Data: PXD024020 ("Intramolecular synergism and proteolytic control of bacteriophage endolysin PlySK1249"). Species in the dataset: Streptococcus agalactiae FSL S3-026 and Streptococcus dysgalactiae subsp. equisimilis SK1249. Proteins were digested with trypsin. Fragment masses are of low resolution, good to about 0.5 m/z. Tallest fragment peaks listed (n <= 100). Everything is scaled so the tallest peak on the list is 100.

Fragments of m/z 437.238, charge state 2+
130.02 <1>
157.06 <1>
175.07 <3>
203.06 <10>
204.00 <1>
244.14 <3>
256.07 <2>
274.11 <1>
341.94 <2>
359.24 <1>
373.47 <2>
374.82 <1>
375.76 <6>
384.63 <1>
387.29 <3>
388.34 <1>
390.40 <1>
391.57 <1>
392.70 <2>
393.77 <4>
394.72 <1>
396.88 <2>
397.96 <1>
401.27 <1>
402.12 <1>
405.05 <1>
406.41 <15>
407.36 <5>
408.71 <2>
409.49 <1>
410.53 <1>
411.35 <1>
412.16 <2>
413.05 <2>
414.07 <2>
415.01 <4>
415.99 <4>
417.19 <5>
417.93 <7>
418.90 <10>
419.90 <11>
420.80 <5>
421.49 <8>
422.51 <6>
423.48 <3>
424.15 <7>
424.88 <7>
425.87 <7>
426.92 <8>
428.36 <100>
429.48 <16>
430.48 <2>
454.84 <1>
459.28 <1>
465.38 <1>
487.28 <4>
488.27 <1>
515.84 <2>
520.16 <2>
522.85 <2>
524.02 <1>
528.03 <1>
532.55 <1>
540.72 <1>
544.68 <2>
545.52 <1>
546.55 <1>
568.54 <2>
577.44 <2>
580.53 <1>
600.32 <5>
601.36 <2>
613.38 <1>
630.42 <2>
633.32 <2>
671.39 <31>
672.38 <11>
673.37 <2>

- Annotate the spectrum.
  175.07 -> a2, 203.06 -> b2, 244.14 -> y2, 256.07 -> b3-H2O, 387.29 -> b4, 428.36 -> precursor-H2O^2+, 487.28 -> y4, 488.27 -> y4 isotope, 600.32 -> y5, 601.36 -> y5 isotope, 671.39 -> y6, 672.38 -> y6 isotope

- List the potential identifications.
  TTAINEPK
Conf.: confident, 98%

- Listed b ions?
  b2 and b4.